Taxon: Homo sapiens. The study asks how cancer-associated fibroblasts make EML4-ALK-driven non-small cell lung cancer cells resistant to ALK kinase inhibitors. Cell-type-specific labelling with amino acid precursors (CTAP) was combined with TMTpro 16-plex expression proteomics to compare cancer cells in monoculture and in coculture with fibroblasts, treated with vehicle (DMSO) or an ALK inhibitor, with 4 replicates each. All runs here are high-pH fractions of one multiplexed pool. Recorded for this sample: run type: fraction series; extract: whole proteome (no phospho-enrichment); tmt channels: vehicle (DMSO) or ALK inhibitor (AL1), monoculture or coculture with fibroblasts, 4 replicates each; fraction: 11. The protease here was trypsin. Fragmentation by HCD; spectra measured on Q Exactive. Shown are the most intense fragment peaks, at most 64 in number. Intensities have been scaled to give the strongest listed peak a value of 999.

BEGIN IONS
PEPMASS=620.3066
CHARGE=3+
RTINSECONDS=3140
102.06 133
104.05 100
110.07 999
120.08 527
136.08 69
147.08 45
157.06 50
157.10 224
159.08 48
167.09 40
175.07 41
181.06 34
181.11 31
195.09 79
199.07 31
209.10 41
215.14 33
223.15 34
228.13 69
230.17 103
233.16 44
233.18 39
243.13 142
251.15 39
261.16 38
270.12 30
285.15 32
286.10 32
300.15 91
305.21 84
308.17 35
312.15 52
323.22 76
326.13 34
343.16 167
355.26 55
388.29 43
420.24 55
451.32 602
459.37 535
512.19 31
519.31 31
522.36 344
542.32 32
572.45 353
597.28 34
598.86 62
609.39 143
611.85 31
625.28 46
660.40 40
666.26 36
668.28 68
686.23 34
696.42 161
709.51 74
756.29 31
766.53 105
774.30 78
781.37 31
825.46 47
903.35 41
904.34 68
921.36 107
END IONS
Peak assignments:
102.06	immonium E
120.08	immonium F
305.21	whole tag
451.32	y1
522.36	y2
609.39	y3
686.23	b5-NH3
696.42	y4
756.29	b6-H2O
774.30	b6
825.46	y5
903.35	b7-H2O
904.34	b7-NH3
921.36	b7
Likeliest peptide: QWNNC[Carbamidomethyl]AFLESSAK[TMTpro] [0.99]
Mods: carbamidomethylation on C5 and a TMTpro tag on K13; Formula: C75[13C]7H124N20[15N]2O25S; Theoretical neutral mass: 1857.9004 Da; Mass error: -1.3 ppm; Explained intensity: 34%; Measured neutral mass: 1857.898 Da; Residues the ladder does not order: Q1-A6